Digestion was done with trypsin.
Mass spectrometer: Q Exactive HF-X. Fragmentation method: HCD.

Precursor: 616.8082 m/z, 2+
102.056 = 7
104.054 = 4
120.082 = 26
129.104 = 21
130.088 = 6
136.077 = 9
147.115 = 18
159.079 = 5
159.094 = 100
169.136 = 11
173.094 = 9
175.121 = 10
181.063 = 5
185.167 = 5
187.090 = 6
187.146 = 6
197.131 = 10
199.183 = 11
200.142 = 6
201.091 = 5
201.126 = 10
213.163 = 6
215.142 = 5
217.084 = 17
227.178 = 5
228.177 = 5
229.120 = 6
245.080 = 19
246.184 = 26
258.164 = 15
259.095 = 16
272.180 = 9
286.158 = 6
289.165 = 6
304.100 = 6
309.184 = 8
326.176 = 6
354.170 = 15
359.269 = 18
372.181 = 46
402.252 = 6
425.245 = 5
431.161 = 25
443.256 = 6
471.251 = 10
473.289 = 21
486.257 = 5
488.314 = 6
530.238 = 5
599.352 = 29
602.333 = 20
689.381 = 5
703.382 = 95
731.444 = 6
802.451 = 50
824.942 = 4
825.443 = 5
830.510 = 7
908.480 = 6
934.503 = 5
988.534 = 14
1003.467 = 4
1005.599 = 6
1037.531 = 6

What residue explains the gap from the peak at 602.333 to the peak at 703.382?
The spacing comes out at 101.049. That corresponds to threonine (T), residue mass 101.048.

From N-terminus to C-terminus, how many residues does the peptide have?
10 amino acid residues.

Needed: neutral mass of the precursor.
Subtract 1.00728 from the m/z and multiply the result by 2: 1231.602 Da.

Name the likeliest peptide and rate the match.
DEWVTEALNR
Reliability: 99%

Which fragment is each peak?
m/z 175.121: y1
m/z 289.165: y2
m/z 402.252: y3
m/z 473.289: y4
m/z 602.333: y5
m/z 703.382: y6
m/z 802.451: y7
m/z 988.534: y8
m/z 245.080: b2
m/z 431.161: b3
m/z 486.257: y8-NH3++
m/z 217.084: a2
m/z 173.094: internal-EA-CO
m/z 201.091: internal-EA
m/z 201.126: internal-VT
m/z 258.164: internal-WV-CO
m/z 286.158: internal-WV
m/z 102.056: imm E
m/z 159.094: imm W

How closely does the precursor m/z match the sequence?
m/z (calc) = 616.7989; error = +15.0 ppm.

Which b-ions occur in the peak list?
b2 and b3.